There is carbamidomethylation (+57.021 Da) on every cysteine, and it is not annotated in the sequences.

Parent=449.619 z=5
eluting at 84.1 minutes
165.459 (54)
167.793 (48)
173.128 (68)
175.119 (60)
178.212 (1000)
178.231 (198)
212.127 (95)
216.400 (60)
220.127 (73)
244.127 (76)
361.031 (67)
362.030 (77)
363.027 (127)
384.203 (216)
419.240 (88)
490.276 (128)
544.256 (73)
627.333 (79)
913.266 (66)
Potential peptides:
  VHFMVSLDHSMWFHAPFR [90%]
PTMs: none | Backbone bonds with an ion: 6 of 17 | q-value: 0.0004 | Protein: Acyl-coenzyme A thioesterase 8 (ACOT8, O14734)
Peak labels: [(175.12, "y1"), (384.20, "b3"), (419.24, "y3"), (490.28, "y4"), (544.26, "y13^3"), (627.33, "y5")]

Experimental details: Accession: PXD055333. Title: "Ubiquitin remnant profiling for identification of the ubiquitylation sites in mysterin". The sample material stems from Homo sapiens. The sample: strain: HEK293T; material: cells; genotype: mysterin RING finger mutant (H4014N) overexpression; extract: K-ε-GG ubiquitin remnant peptide enrichment. The peptides come from proteins digested with trypsin. Fragment spectra were generated by HCD and measured on Orbitrap Fusion Lumos.